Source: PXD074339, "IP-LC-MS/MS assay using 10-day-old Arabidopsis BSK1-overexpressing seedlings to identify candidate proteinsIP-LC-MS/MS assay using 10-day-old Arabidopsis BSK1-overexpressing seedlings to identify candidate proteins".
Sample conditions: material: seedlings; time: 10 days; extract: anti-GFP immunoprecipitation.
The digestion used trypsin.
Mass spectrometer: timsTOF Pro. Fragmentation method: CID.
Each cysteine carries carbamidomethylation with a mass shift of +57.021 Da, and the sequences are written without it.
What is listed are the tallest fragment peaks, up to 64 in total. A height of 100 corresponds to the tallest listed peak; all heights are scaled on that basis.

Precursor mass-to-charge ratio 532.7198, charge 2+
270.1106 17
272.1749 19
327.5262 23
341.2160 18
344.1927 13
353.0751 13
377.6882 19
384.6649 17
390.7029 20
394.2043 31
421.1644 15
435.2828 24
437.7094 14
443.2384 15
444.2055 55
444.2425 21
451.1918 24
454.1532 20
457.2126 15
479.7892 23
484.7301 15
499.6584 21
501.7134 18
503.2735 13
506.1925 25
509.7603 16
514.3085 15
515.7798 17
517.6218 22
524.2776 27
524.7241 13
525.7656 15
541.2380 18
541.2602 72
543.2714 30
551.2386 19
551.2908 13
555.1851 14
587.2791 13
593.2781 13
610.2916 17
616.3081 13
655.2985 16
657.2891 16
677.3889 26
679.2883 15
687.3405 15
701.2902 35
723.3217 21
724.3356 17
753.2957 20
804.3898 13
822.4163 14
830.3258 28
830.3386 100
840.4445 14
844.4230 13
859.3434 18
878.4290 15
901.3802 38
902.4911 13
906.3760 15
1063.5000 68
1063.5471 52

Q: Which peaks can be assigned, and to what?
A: 444.2055 y3 | 451.1918 y7++ | 541.2602 y4 | 701.2902 y5 | 830.3258 y6 | 901.3802 y7

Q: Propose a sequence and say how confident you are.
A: YAECPHCK
Probability correct: 99%
Close rivals: none

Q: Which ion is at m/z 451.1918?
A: m/z 451.1918 is identified as y7++, representing the last 7 residues (AECPHCK), charge 2+.

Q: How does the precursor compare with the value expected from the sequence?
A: theoretical_mz=532.7180; error=+3.3 ppm.